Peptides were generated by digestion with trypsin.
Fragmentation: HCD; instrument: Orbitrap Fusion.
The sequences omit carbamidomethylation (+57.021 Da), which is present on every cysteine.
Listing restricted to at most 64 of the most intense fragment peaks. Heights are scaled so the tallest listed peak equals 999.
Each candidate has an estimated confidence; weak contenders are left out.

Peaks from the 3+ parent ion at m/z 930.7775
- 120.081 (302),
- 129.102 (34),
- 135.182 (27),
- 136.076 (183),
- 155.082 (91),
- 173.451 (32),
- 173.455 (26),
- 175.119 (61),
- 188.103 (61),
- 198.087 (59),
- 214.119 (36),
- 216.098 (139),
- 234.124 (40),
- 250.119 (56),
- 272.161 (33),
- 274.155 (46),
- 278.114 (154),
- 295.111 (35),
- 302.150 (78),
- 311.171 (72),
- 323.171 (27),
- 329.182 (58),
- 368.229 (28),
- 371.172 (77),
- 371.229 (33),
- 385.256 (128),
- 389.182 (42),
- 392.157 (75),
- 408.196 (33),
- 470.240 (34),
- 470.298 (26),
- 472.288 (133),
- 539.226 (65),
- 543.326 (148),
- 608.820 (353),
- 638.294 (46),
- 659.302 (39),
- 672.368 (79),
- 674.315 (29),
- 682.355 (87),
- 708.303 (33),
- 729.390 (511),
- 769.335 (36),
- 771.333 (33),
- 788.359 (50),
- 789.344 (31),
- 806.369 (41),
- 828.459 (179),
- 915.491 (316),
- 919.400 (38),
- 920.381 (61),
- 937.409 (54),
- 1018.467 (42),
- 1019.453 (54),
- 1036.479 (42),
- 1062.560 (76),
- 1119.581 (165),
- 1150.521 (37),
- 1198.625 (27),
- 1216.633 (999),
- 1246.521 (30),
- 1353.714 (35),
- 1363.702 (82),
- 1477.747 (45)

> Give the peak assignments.
y1 at 175.119, y3 at 385.256, y4 at 472.288, y5 at 543.326, y6 at 672.368, y7 at 729.390, y8 at 828.459, y9 at 915.491, y10 at 1062.560, y11 at 1119.581, y12 at 1216.633, y12++ at 608.820, y13 at 1363.702, y13++ at 682.355, y14 at 1477.747, b2 at 216.098, b3 at 329.182, b6 at 659.302, b7 at 806.369, b8 at 937.409, b9 at 1036.479, b10 at 1150.521, y3-NH3 at 368.229, y12-H2O at 1198.625, b2-H2O at 198.087, b3-H2O at 311.171, b7-H2O at 788.359, b7-NH3 at 789.344, b8-H2O at 919.400, b8-NH3 at 920.381, b9-H2O at 1018.467, b9-NH3 at 1019.453, a2 at 188.103, internal PG at 155.082, internal VN at 214.119, internal NY-CO at 250.119, internal NY at 278.114, internal FPG at 302.150, internal PGFS at 389.182, internal NYN at 392.157, internal NYNF at 539.226, Imm-F at 120.081, Imm-Y at 136.076

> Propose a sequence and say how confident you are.
NTINDTFMVNYNFPGFSVGEASPLR
Reliability: 0.99

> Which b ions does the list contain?
b2, b3, b6, b7, b8, b9 and b10.

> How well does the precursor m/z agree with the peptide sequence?
The error is -0.4 ppm relative to the theoretical m/z of 930.7779.